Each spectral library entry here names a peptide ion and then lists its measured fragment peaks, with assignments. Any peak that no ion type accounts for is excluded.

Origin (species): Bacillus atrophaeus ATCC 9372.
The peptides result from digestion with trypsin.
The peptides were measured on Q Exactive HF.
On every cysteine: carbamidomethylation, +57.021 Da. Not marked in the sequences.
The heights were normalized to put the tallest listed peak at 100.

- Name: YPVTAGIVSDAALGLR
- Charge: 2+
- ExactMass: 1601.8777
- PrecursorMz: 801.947
129.066 | 12 int. AG
136.075 | 29 imm(Y)
169.133 | 36 int. PV-CO
175.119 | 17 y1+
197.128 | 26 int. PV
201.124 | 7 int. VT
233.128 | 39 a2+
261.123 | 56 b2+
280.165 | 19 int. PVT-H2O
298.175 | 22 int. PVT
345.224 | 9 y3+
360.191 | 22 b3+
369.214 | 12 int. PVTA
426.236 | 11 int. PVTAG
443.229 | 8 b4-H2O+
461.239 | 15 b4+
514.265 | 7 b5-H2O+
532.276 | 10 b5+
539.317 | 11 int. PVTAGI
600.383 | 29 y6+
715.406 | 10 y7+
720.414 | 14 y15++
901.508 | 81 y9+
1014.589 | 19 y10+
1071.615 | 95 y11+
1142.652 | 63 y12+
1243.698 | 100 y13+
1342.771 | 36 y14+
Posterior probability: 0.99

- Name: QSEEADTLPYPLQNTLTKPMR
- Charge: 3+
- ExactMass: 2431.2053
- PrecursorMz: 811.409
175.118 | 9 y1+
198.087 | 6 b2-H2O+
199.071 | 8 b2-NH3+
216.097 | 13 b2+
233.128 | 20 int. PY-CO
241.082 | 8 int. EE-H2O
259.092 | 9 int. EE
261.123 | 10 int. PY
327.129 | 6 b3-H2O+
328.112 | 10 b3-NH3+
339.203 | 8 int. PLQ
345.141 | 8 b3+
403.212 | 25 y3+
457.155 | 14 b4-NH3+
528.194 | 12 b5-NH3+
531.307 | 6 y4+
632.351 | 12 y5+
641.352 | 13 y11-NH3++
642.232 | 6 b6-H2O+
649.865 | 100 y11++
731.389 | 13 y12++
743.277 | 9 b7-H2O+
744.264 | 11 b7-NH3+
745.429 | 11 y6+
771.412 | 8 y13-NH3++
779.923 | 85 y13++
805.396 | 16 precursor-H2O+++
836.460 | 14 y14++
846.475 | 9 y7+
856.368 | 17 b8-H2O+
886.988 | 6 y15++
944.492 | 10 y16++
960.525 | 27 y8+
1088.589 | 18 y9+
1116.476 | 11 b10-H2O+
1201.667 | 12 y10+
1298.723 | 53 y11+
1558.849 | 36 y13+
Posterior probability: 0.99

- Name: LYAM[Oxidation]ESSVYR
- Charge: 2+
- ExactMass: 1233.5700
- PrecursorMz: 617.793
86.097 | 66 imm(L/I)
129.113 | 10 imm(R)
136.075 | 86 imm(Y)
175.119 | 27 y1+
249.159 | 100 a2+
277.155 | 41 b2+
338.181 | 10 y2+
348.192 | 10 b3+
444.202 | 9 y7++
447.722 | 14 y8-CH4SO++
479.719 | 6 y8++
524.282 | 18 y4+
585.791 | 7 precursor-CH4SO++
594.286 | 7 y5-NH3+
611.312 | 28 y5+
740.356 | 62 y6+
887.386 | 22 y7+
894.429 | 75 y8-CH4SO+
958.424 | 54 y8+
1057.490 | 11 y9-CH4SO+
Posterior probability: 0.99